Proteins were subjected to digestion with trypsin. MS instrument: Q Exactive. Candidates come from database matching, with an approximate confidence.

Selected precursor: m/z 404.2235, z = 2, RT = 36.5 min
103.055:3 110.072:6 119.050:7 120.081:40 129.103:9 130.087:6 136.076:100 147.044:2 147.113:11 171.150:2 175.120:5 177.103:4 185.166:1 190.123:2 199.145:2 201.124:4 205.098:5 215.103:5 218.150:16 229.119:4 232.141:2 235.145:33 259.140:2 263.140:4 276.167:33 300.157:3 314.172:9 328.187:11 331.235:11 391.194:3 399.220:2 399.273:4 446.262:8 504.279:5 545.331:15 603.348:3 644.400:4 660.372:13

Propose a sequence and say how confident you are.
FGVIDTR [99%]

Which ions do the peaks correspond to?
120.081 [immonium F] | 175.120 [y1+] | 177.103 [a2+] | 205.098 [b2+] | 259.140 [y2-NH3+] | 276.167 [y2+] | 328.187 [VID internal] | 391.194 [y3+] | 504.279 [y4+] | 603.348 [y5+] | 660.372 [y6+]
Probable second peptide in the scan: YVVDLAK [z=2] - 147.113 [y1+] | 218.150 [y2+] | 263.140 [b2+] | 331.235 [y3+] | 446.262 [y4+] | 545.331 [y5+] | 644.400 [y6+]